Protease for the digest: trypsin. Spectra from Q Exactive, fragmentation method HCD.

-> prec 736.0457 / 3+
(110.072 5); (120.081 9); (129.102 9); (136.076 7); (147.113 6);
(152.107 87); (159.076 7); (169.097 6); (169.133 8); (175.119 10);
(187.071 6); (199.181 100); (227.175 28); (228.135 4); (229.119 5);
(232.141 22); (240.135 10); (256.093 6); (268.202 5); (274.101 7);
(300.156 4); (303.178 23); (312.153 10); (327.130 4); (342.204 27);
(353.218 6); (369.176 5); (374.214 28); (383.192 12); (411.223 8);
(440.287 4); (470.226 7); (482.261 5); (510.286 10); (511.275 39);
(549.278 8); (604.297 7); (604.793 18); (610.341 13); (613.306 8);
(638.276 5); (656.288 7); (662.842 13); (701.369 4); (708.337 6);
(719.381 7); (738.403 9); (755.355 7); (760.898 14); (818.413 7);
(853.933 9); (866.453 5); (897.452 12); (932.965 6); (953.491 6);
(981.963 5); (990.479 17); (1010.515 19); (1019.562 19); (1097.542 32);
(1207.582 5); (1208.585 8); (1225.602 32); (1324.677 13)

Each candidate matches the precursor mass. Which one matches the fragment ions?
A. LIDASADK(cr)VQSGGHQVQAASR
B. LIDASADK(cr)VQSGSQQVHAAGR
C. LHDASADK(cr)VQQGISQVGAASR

B
Count the b and y ions that match: 17 for A, 24 for B and 1 for C.

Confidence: 99%
Ions assigned: 110.072 = imm H, 159.076 = internal-AS, 175.119 = y1, 187.071 = internal-DA, 199.181 = a2, 227.175 = b2, 228.135 = internal-VQ, 229.119 = internal-ID, 232.141 = y2, 300.156 = internal-IDA, 303.178 = y3, 312.153 = internal-DK(cr), 342.204 = b3, 374.214 = y4, 383.192 = internal-ADK(cr), 411.223 = internal-DK(cr)V, 470.226 = internal-SADK(cr), 482.261 = b5-H2O, 511.275 = y5, 549.278 = y11(2+), 604.297 = y12-H2O(2+), 604.793 = y12-NH3(2+), 610.341 = y6, 613.306 = y12(2+), 662.842 = y13(2+), 738.403 = y7, 760.898 = y14(2+), 818.413 = y15(2+), 853.933 = y16(2+), 866.453 = y8, 897.452 = y17(2+), 932.965 = y18(2+), 953.491 = y9, 981.963 = y19-NH3(2+), 990.479 = y19(2+), 1010.515 = y10, 1097.542 = y11, 1207.582 = y12-H2O, 1208.585 = y12-NH3, 1225.602 = y12, 1324.677 = y13